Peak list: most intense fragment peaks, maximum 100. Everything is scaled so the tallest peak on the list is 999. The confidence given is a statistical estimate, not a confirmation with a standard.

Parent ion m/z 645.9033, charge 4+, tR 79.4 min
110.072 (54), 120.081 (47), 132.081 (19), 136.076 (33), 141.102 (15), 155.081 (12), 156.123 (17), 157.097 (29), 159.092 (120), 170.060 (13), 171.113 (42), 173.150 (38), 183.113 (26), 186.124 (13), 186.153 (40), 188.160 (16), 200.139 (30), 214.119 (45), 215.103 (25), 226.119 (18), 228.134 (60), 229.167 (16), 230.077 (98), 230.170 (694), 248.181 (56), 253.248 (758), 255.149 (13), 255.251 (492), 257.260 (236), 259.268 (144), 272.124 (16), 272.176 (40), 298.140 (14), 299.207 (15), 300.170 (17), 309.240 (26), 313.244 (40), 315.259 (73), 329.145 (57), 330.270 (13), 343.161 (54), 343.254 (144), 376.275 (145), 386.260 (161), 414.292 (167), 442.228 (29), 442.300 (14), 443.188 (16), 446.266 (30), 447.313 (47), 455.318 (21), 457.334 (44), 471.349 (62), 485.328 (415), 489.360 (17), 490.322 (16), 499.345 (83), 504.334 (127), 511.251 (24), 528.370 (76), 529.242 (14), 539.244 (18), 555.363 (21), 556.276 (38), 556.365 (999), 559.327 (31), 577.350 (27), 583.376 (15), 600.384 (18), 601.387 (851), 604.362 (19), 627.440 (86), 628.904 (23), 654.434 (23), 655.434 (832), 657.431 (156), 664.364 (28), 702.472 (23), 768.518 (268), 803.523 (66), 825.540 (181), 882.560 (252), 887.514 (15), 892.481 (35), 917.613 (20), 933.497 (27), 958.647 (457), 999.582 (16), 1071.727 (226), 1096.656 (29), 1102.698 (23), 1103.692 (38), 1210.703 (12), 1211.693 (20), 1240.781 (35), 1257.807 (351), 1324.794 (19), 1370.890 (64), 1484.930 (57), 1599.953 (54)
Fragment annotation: {"y1": 376.275, "y2": 447.313, "y3": 504.334, "y4": 601.387, "y5": 958.647, "y6": 1071.727, "y7": 1257.807, "y8": 1370.890, "y9": 1484.930, "y10": 1599.953, "b1": 343.254, "b2": 414.292, "b3": 485.328, "b4": 556.365, "b5": 655.434, "b6": 768.518, "b7": 825.540, "b8": 882.560, "b10": 1096.656, "b11": 1210.703, "y4-H2O": 583.376, "y7-NH3": 1240.781, "a1": 315.259, "a3": 457.334, "a4": 528.370, "a5": 627.440, "PG internal": 155.081, "GV internal": 157.097, "AV internal": 171.113, "NI-CO internal": 200.139, "AAA internal": 214.119, "VD internal": 215.103, "PGA internal": 226.119, "NI internal": 228.134, "DN internal": 230.077, "GVD internal": 272.124, "IW-CO internal": 272.176, "IW internal": 300.170, "VDN internal": 329.145, "DNI internal": 343.161, "VDNI internal": 442.228, "K[TMT6plex]P internal": 455.318, "IK[TMT6plex] internal": 471.349, "DNIW internal": 529.242, "WIK[TMT6plex] internal": 657.431, "immonium W": 159.092, "whole tag": 230.170}
What it could be:
1. [TMT6plex]-LAAAVLGGVDNIWIK[TMT6plex]PGAK[TMT6plex] (almost certain)
Calculated mass: 2579.5772 Da; Error: +2.7 ppm; Cleavages seen: 18 of 18; Source protein: Mediator of RNA polymerase II transcription subunit 36a (KIW84_012702, A0A9D5BI66); Protein positions: 190-208; Species: Pisum sativum; Precursor neutral mass: 2579.584 Da

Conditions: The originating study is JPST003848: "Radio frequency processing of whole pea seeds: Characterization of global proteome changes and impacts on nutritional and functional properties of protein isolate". The sample analysed here came from Lathyrus oleraceus subsp. oleraceus. Sample details: material: seed protein isolate. Digestion was done with trypsin. MS instrument: Q Exactive.